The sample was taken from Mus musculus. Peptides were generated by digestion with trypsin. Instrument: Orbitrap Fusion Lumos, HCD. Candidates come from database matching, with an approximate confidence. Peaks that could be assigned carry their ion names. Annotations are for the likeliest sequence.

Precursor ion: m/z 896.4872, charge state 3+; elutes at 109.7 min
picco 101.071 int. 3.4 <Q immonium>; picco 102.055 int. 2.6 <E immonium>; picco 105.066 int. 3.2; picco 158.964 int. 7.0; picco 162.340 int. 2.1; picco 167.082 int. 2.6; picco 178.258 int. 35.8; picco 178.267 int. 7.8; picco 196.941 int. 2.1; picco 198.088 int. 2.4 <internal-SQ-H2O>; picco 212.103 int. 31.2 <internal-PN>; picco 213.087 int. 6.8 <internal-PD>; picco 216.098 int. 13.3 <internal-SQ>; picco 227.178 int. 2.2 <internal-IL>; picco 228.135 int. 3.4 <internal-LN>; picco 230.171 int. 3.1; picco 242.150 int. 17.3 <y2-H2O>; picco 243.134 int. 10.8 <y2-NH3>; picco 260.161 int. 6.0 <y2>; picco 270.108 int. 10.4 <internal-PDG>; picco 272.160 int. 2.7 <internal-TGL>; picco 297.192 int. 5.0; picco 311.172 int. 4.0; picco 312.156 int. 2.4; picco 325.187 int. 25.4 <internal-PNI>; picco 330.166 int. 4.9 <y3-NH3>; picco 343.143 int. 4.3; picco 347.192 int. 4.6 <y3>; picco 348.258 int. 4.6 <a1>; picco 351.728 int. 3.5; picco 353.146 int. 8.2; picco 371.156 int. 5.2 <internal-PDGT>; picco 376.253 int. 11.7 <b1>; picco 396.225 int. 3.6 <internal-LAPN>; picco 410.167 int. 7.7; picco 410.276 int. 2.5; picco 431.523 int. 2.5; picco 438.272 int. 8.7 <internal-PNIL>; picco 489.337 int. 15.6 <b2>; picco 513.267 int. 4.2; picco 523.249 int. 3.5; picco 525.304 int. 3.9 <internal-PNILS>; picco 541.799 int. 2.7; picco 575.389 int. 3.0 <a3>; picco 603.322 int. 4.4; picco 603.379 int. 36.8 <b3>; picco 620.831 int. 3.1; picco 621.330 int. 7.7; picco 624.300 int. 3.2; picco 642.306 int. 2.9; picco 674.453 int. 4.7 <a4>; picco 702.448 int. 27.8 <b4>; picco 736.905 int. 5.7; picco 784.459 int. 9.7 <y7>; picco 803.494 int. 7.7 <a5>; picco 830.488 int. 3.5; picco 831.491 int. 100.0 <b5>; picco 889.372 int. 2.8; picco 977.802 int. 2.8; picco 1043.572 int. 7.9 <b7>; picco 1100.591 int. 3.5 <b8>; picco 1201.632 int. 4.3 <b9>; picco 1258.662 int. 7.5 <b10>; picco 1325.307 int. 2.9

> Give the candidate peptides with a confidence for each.
  (+304.21)-ALNVEPDGTGLTC(+57.02)SLAPNILSQL	0.90

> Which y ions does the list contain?
y2, y3 and y7.